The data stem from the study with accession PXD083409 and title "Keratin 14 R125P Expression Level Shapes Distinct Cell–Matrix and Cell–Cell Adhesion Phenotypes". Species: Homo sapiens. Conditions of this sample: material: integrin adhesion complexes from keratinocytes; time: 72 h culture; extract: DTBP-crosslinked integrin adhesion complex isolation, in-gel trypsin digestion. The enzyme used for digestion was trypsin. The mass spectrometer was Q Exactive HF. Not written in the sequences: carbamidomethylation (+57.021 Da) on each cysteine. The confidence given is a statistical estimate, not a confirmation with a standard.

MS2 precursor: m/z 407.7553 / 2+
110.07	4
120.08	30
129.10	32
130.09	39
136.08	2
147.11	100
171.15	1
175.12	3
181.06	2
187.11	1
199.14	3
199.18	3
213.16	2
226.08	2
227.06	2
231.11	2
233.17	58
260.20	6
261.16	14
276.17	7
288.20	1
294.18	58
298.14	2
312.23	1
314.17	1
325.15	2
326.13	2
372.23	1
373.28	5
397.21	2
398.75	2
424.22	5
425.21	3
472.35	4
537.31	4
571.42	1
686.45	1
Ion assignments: 147.11: y1 | 260.20: y2 | 373.28: y3 | 472.35: y4 | 571.42: y5 | 686.45: y6 | 129.10: y1-18 | 130.09: y1-17 | 226.08: b2-18 | 227.06: b2-17 | 325.15: b3-18 | 326.13: b3-17 | 424.22: b4-18 | 425.21: b4-17 | 537.31: b5-18 | 398.75: precursor-18^2+ | 171.15: VV-28 internal | 199.14: VV internal | 213.16: VL internal | 312.23: VVL internal | 314.17: DVV internal
Plausible peptides:
- QDVVLIK, probability 0.99
Elemental formula: C37H67N9O11
Theoretical neutral mass: 813.4960 Da
Precursor error: +0.1 ppm
Bond coverage: 6 of 6
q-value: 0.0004